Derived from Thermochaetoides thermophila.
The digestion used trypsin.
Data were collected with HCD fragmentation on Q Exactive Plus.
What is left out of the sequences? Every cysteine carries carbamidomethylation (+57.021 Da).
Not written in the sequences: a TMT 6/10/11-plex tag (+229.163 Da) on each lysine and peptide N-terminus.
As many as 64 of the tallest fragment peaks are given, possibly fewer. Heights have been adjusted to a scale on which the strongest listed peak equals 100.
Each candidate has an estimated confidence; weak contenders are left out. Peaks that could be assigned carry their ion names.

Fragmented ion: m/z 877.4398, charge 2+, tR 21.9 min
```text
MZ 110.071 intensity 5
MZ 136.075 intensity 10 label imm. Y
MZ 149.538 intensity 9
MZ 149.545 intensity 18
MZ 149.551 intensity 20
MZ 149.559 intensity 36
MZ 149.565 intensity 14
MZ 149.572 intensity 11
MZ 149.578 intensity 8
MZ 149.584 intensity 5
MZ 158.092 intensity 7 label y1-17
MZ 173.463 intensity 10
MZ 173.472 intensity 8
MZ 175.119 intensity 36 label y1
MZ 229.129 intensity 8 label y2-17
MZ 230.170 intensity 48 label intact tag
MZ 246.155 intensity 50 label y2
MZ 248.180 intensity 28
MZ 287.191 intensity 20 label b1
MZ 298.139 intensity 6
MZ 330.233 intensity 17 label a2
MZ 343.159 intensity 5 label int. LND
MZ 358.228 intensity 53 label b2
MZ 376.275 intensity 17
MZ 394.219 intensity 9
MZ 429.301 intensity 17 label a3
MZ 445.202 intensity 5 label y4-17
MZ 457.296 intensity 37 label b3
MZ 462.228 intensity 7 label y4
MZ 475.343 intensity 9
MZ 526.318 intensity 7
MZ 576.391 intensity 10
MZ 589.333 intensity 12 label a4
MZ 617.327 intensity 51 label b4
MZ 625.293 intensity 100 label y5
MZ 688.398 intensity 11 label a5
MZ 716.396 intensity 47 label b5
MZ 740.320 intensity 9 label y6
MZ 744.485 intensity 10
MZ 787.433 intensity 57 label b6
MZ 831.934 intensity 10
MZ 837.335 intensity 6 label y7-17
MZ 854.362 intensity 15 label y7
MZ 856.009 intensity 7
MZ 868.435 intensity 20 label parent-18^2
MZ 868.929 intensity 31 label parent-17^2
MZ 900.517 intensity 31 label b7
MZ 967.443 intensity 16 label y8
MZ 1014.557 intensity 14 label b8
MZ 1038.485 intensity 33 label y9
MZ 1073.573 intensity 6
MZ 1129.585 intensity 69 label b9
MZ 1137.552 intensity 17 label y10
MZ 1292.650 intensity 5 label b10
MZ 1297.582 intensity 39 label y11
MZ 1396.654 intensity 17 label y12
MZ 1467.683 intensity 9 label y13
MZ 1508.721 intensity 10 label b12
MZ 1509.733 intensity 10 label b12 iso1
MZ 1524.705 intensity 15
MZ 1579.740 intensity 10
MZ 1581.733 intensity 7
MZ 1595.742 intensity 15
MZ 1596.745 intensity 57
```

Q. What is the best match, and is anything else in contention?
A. GAVCVALNDYSEAR 0.99

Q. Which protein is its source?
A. Target of rapamycin complex subunit LST8 (CTHT_0062750, G0SE76, Chaetomium thermophilum), residues 306 to 319.